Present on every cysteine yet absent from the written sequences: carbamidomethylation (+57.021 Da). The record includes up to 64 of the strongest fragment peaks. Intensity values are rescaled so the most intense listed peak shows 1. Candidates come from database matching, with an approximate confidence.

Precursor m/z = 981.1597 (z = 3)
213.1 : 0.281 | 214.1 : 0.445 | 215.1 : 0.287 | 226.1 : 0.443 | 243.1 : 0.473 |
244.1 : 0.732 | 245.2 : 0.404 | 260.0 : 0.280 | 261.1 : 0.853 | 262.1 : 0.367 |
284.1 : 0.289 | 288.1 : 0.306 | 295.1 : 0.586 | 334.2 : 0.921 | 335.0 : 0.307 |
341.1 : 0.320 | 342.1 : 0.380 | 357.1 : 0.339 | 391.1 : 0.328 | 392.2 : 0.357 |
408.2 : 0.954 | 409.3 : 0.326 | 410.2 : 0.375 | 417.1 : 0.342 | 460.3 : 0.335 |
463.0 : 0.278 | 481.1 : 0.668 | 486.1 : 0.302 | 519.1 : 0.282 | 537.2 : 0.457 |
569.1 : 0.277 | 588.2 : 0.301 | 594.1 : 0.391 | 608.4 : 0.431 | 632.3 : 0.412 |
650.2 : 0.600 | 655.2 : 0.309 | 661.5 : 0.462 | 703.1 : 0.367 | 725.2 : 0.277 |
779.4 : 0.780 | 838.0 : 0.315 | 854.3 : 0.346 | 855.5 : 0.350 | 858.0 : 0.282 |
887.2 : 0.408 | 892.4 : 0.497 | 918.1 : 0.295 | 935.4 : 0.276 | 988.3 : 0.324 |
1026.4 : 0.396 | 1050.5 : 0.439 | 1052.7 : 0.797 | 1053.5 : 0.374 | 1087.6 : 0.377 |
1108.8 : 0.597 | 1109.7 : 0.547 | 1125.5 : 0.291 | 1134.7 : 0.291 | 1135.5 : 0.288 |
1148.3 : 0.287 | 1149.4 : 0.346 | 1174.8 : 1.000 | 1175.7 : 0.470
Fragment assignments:
y2 +NK: 261.1
y3 +F: 408.2
y4 +E: 537.2
y5 +L: 650.2
y6 +E: 779.4
y7 +I: 892.4
y9 +NQ: 1134.7
y15^2+: 918.1
y17^2+ +LR: 1052.7
y19^2+ +MI: 1174.8
b3 +ADF: 334.2
b4 +M(ox): 481.1
b5 +L: 594.1
b6 +M: 725.2
y2-H2O: 243.1
b4-H2O: 463.0
y3 iso1: 409.3
First choice: ADFM(ox)LMILRPTMEELNQIELEFNK
Confidence in the match: firm, 98%
Modifications: oxidation on M4 | Calculated monoisotopic mass: 2940.4435 Da | Cleavages seen: 13 of 23 | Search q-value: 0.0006 | Taxon: Bacillus subtilis | Precursor neutral mass: 2940.457 Da | Residues whose order the peaks leave open: A1-F3, L8-R9, P10-L15, N16-Q17, N23-K24

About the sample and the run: Organism(s): Bacillus subtilis subsp. subtilis NCIB 3610 = ATCC 6051 = DSM 10. Conditions of this sample: strain: NCIB 3610; material: pellicle biofilm cells; time: 28 h. Proteins were subjected to digestion with trypsin. Fragment ions were generated by HCD. The fragment scans are low resolution (about ±0.5 m/z).